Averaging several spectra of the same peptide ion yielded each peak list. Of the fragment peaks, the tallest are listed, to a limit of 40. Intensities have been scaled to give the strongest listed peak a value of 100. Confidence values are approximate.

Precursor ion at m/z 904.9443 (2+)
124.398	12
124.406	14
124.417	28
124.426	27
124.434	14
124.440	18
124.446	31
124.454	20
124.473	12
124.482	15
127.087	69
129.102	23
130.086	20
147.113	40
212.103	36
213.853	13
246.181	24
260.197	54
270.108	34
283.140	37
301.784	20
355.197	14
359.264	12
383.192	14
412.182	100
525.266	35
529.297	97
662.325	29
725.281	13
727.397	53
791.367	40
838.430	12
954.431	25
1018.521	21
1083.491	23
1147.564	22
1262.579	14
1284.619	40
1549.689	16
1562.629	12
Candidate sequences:
1. (+57.02)-PGAEIHEYQPTPGDIK 99%
Mods: carbamidomethylation on the N-terminus; Molecular formula: C80H121N21O27; Share of listed intensity explained: 72%; Bonds covered: 11 of 15
Matched peaks:
124.398	12 [none]
124.406	14 [none]
124.417	28 [none]
124.426	27 [none]
124.434	14 [none]
124.440	18 [none]
124.446	31 [none]
124.454	20 [none]
124.473	12 [none]
124.482	15 [none]
127.087	69 [a1]
129.102	23 [y1-H2O]
130.086	20 [y1-NH3]
147.113	40 [y1]
212.103	36 [b2]
213.853	13 [none]
246.181	24 [none]
260.197	54 [y2]
270.108	34 [internal-PGD]
283.140	37 [b3]
301.784	20 [none]
355.197	14 [none]
359.264	12 [none]
383.192	14 [internal-PGDI]
412.182	100 [b4]
525.266	35 [b5]
529.297	97 [y5]
662.325	29 [b6]
725.281	13 [none]
727.397	53 [y7]
791.367	40 [b7]
838.430	12 [y8-NH3]
954.431	25 [b8]
1018.521	21 [y9]
1083.491	23 [none]
1147.564	22 [y10]
1262.579	14 [b11-H2O]
1284.619	40 [y11]
1549.689	16 [b14]
1562.629	12 [none]

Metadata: The sample was taken from Escherichia coli. Frag. method: HCD.